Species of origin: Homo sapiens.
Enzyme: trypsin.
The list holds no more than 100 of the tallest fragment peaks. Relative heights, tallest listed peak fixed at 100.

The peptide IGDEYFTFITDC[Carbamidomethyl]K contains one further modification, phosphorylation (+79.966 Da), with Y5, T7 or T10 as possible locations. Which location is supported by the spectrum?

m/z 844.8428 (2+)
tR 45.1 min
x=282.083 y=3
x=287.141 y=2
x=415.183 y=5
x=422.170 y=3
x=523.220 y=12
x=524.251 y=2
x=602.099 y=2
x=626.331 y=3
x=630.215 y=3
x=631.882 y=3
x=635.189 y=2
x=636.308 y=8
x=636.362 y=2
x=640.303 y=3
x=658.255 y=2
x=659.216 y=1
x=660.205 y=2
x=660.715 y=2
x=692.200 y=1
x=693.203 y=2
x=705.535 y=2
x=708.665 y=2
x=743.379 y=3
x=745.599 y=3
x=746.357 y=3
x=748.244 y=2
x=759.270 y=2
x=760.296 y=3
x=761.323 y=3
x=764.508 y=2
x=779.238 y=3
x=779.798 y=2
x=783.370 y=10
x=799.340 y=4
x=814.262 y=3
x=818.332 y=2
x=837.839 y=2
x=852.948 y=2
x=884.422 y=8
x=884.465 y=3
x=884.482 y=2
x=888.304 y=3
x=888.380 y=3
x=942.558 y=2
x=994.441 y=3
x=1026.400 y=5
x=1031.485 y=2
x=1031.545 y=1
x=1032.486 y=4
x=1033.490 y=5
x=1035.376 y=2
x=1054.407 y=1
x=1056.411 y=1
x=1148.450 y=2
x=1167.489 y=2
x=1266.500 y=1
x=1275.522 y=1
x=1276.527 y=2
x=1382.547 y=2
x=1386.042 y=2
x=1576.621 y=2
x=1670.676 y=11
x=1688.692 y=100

The answer is Y5, corresponding to IGDEY[Phospho]FTFITDC[Carbamidomethyl]K. Agreement with y7 at 884.422 and y8 at 1031.485 is found for Y5 but not for T7. Evidence: y4 at 523.220, y6 at 783.370 and y7 at 884.422. Fits Y5. Does not fit T10.

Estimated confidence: good, 90%
Ion assignments: b4 415.18, y3 422.17, y4 523.22, y5 636.31, y12-17(2+) 779.80, y6 783.37, y7 884.42, b7-18 888.30, y8 1031.49, b8-18 1035.38, b11 1382.55, parent 1688.69